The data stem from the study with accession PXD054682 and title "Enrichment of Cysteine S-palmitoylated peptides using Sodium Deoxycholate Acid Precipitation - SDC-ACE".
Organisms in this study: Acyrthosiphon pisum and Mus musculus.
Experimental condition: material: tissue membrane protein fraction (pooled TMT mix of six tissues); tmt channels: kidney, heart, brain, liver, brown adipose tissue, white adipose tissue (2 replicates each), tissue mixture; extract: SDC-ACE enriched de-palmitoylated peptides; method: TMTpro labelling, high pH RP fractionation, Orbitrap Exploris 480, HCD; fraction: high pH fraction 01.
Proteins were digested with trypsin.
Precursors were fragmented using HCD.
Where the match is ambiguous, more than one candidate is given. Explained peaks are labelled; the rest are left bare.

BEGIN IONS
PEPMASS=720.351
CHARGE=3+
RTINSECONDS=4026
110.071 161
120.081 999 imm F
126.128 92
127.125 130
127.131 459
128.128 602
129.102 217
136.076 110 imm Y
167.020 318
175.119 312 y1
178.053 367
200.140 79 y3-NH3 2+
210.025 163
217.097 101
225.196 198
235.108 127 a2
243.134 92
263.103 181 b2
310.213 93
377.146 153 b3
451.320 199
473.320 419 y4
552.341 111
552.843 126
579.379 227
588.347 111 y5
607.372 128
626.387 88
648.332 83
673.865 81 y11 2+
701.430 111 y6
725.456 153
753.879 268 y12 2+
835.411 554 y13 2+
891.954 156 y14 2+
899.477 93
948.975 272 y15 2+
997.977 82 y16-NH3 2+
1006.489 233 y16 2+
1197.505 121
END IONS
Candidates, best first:
1) FDNLYC(+57.02)C(+57.02)RESILDGLKR [firm, 99%]
Molecular formula: C92H147N27O29S2; Theoretical neutral mass: 2158.0299 Da; Bonds covered: 10 of 16; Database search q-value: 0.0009; Observed mass: 2158.031 Da; Order taken from the database: C7-I11, G14-K16